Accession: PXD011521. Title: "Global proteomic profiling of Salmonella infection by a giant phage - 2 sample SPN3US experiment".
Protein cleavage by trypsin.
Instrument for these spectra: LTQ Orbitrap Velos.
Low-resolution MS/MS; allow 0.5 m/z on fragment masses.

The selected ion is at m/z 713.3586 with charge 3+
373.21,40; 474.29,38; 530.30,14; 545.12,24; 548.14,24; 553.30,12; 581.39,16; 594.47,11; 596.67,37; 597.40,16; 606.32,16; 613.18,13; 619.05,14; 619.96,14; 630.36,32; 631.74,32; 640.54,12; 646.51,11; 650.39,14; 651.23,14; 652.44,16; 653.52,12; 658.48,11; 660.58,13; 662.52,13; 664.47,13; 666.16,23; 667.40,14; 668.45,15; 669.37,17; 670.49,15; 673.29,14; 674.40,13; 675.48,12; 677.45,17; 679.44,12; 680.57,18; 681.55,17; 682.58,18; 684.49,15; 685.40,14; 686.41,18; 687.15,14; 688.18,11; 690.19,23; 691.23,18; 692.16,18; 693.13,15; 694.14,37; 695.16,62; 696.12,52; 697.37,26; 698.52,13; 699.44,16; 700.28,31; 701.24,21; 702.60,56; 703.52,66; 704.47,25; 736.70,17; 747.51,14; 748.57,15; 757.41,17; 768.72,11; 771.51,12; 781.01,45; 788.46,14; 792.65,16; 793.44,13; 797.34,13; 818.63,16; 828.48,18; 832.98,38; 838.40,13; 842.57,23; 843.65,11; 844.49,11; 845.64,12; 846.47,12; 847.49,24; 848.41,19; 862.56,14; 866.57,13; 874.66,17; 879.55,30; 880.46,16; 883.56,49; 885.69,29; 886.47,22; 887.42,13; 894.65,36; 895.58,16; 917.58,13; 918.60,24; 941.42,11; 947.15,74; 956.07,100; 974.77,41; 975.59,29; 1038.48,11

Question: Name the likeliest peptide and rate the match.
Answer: NIPVELNVLQNDDEATPTR (very strong, 99%)

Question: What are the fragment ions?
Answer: 373.21 = y(3) +PTR; 474.29 = y(4) +T; 630.36 = y(11)++; 956.07 = y(17)++; 553.30 = b(5); 879.55 = b(8) +LNV; 832.98 = b(15)++; 883.56 = b(16)++ +T; 880.46 = b(8) isotope

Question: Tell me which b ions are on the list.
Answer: b5, b8, b15 and b16.

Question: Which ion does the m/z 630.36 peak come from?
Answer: The ion y(11)++ accounts for m/z 630.36: the last 11 residues (LQNDDEATPTR), charge 2+.

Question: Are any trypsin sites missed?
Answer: Missed sites: 0.